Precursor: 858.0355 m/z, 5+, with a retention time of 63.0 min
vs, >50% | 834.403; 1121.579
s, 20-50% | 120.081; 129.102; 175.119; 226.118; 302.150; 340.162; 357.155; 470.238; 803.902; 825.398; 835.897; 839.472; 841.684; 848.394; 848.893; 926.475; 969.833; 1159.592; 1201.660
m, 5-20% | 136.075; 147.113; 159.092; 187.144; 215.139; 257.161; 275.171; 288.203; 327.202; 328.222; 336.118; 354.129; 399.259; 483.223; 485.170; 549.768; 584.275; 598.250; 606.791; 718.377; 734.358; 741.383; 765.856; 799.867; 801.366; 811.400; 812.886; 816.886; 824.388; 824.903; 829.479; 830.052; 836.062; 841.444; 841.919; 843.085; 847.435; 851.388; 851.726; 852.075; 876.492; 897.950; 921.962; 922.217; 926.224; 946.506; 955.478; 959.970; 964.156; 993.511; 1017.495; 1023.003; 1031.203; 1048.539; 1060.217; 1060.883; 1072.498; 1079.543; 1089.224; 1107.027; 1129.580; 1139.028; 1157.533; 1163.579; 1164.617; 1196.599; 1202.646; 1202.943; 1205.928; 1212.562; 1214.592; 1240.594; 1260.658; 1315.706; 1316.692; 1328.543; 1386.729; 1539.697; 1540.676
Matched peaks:
mz,ion
175.119,y1+
959.970,y15++
1017.495,y16++
969.833,y24+++
993.511,y25+++
1031.203,y26+++
1060.217,y27+++
1089.224,y28+++
1121.579,y29+++
1159.592,y30+++
483.223,b4+
584.275,b5+
1048.539,b28+++
606.791,y10-NH3++
302.150,b3-H2O+
328.222,int(TIL)
340.162,int(PQN)
120.081,imm. F
136.075,imm. Y
Proposed sequence: ATFYTPQNPSSLAPAPLRPLEDREQLYSTILSHQC(+57.02)QR as its M+1 isotope
Confidence: 75%
Other contenders: ATFYTPQN(+0.98)PSSLAPAPLRPLEDREQLYSTILSHQC(+57.02)QR 10%; another sequence or form 15%
Precursor neutral mass: 4285.141 Da (M+1 peak)

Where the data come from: Sample: Homo sapiens. Sample details: clinical group: histologically normal; time: adult; material: natural killer cells; extract: basic reversed-phase peptide fractionation; method: basic reversed-phase fractionation, LTQ Orbitrap Elite; fraction: 25. Proteolysis was carried out with trypsin. Fragmented using HCD.